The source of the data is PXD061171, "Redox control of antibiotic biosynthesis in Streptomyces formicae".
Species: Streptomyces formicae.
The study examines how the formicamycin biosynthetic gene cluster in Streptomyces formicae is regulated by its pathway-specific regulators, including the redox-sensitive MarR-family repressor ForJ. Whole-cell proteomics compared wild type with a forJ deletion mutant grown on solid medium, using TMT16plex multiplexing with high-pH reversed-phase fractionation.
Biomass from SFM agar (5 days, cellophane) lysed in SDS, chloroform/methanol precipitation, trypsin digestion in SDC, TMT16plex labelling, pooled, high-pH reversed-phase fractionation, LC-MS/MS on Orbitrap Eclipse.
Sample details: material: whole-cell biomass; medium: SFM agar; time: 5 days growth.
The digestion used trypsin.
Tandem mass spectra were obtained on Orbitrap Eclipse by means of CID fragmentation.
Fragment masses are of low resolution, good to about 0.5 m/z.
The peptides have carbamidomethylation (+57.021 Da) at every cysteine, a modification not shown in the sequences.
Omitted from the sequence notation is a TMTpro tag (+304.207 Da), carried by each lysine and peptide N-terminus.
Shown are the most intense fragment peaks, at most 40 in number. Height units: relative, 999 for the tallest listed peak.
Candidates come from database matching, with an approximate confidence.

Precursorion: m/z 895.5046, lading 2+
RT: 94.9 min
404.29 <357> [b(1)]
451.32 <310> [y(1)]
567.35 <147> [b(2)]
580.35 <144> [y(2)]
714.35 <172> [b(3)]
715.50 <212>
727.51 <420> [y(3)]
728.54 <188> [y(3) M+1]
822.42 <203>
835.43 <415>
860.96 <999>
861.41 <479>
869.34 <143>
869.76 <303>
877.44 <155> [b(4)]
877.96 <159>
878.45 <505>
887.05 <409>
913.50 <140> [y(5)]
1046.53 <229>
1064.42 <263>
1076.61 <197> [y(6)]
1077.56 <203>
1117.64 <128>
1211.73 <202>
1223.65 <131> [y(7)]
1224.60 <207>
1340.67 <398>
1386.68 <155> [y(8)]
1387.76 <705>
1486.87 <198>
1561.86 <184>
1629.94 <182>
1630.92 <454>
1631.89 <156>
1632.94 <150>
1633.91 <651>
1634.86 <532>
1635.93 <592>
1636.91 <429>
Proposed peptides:
#1 VYFYSVFEK (99%)
Formula: C76[13C]14H130N12[15N]4O21; Monoisotopic mass: 1788.9948 Da; Precursor mass error: -0.1 ppm; Protein match: Arginine--tRNA ligase (argS, A0A291QCZ5); Precursor neutral mass: 1788.995 Da; Order not shown by the fragments: S5-V6